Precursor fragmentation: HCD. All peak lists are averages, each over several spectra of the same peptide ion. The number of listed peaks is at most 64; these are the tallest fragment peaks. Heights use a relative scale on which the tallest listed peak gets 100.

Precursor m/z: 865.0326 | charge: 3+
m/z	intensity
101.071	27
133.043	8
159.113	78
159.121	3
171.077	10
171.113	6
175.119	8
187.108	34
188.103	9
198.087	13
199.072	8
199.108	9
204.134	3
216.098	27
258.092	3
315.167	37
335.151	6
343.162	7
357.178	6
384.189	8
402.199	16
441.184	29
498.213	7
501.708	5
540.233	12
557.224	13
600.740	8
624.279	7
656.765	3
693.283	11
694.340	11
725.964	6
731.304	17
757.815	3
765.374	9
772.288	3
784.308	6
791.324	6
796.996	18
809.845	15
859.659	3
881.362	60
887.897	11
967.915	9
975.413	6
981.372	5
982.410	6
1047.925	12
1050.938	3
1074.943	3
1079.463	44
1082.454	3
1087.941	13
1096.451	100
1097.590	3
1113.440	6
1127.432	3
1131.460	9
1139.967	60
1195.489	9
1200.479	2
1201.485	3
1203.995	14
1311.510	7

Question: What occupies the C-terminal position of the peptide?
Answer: Arginine (R)

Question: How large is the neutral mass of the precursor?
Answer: It is 2592.076 Da, since (m/z − 1.00728) × 3 gives that value.

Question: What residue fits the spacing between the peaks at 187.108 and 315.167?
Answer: The residue mass of glutamine (Q) is 128.059, which matches the gap of 128.059.

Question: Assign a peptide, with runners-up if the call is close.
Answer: SVQSPC(cam)C(cam)RPPC(cam)GQPTPC(cam)STTC(cam)R - 99%

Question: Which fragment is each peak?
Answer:
175.119  y1
335.151  y2
624.279  y5
784.308  y6
881.362  y7
441.184  y7++
982.410  y8
1079.463  y9
540.233  y9++
809.845  y14++
887.897  y15++
967.915  y16++
1047.925  y17++
1096.451  y18++
1139.967  y19++
1203.995  y20++
187.108  b2
315.167  b3
402.199  b4
975.413  b8
757.815  b13++
1087.941  y18-NH3++
1131.460  y19-NH3++
1195.489  y20-NH3++
384.189  b4-H2O
656.765  b11-NH3++
1201.485  b21-NH3++
159.113  a2
171.113  int(PT-CO)
188.103  int(QS-CO)
198.087  int(QS-H2O)
199.108  int(PT)
216.098  int(QS)
258.092  int(PC(cam))
101.071  imm. Q
133.043  imm. C(cam)

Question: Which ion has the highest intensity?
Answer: m/z 1096.451 corresponds to y18++, i.e. the last 18 residues (PCCRPPCGQPTPCSTTCR), charge 2+.

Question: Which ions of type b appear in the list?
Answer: b2, b3, b4, b8 and b13.